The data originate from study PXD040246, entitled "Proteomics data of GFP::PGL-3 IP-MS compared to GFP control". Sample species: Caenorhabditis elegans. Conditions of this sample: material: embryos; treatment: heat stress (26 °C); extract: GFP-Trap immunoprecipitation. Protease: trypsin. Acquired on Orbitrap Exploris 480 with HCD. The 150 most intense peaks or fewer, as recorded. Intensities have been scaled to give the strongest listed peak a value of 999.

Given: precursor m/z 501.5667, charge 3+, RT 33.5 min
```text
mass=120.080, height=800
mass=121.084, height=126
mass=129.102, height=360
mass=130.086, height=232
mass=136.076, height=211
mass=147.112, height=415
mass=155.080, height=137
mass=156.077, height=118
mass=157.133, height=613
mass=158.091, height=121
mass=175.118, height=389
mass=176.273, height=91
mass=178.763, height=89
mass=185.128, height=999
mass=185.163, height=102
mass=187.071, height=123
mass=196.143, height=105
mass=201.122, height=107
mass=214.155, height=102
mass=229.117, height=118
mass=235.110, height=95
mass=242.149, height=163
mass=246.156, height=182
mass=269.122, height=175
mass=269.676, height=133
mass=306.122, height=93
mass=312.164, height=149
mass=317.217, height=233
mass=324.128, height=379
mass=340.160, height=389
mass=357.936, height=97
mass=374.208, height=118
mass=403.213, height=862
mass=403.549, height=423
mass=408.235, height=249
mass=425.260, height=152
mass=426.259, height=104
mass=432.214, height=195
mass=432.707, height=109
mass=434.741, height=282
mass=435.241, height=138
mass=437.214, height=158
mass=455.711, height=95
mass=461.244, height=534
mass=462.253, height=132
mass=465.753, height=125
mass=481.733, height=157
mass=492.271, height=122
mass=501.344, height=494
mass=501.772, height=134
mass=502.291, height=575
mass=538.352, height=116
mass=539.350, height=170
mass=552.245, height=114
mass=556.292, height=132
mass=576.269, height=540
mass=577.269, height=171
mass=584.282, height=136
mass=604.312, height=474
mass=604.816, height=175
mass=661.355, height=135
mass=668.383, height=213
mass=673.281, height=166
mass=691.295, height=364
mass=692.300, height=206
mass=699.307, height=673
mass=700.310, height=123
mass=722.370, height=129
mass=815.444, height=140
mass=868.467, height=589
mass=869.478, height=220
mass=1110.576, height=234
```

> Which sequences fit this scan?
{"ADHIFDLDDSQAR": "high"}

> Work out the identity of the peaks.
* 120.080 = imm. F
* 699.307 = b6
* 576.269 = y5
* 461.244 = y4
* 175.118 = y1
* 324.128 = b3
* 691.295 = y6
* 692.300 = y6 M+1
* 246.156 = y2
* 577.269 = y5 M+1
* 673.281 = y6-18
* 437.214 = b4
* 584.282 = b5
* 121.084 = imm. F M+1
* 187.071 = b2
* 700.310 = b6 M+1
* 158.091 = y1-17
* 374.208 = y3
* 306.122 = b3-18

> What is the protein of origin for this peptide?
Mitogen-activated protein kinase pmk-3 (pmk-3, O44514), residues 431 to 443.